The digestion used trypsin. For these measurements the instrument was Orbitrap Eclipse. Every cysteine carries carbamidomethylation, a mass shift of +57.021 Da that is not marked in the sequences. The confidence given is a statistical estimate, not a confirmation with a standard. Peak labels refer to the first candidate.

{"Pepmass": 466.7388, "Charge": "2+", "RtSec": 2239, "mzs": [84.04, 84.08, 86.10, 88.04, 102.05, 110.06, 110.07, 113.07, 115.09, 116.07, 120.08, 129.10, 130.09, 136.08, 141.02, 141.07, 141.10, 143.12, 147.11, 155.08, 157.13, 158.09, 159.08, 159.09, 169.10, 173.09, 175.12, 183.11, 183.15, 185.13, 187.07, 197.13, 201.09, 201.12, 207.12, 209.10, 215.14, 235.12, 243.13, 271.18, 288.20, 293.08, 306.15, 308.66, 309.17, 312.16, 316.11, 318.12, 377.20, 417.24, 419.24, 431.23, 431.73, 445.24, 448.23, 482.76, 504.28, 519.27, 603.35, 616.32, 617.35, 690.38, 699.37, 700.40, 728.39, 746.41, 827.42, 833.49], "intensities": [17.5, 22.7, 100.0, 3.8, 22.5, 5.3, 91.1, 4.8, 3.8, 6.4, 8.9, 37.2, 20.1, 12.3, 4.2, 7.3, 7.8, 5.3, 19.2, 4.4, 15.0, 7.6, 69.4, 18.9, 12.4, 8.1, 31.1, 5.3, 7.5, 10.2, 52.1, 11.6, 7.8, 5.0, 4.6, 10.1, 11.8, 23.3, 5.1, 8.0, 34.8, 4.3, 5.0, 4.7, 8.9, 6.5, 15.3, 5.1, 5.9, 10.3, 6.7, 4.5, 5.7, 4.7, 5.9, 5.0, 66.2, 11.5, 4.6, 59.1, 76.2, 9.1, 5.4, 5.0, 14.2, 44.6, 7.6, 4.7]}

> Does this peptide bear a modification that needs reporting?
No modifications to list.

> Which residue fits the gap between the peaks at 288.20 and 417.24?
Here the gap is 129.04, a match for glutamate (E) with its residue mass of 129.04.

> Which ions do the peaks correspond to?
Imm-L/I (86.10); a2 (159.08); y4 (504.28); b2 (187.07); y6 (746.41); y2 (288.20); y1 (175.12); Imm-E (102.05); Imm-E-H2O (84.04); b3 (316.11); y6-H2O (728.39); EL-CO internal (215.14); y3 (417.24); AE-CO internal (173.09); y2-NH3 (271.18); AE internal (201.09); y1-NH3 (158.09); LS-H2O internal (183.11); EL internal (243.13); LS internal (201.12); a1 (88.04)

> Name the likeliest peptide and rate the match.
DAELSELR [99%]

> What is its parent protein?
Surface antigen repeat-containing protein (TGME49_213392, S8GRL1), residues 1951 to 1958.

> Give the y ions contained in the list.
y1, y2, y3, y4 and y6.

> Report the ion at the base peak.
For m/z 86.10, the assignment is Imm-L/I: the immonium ion of leucine or isoleucine.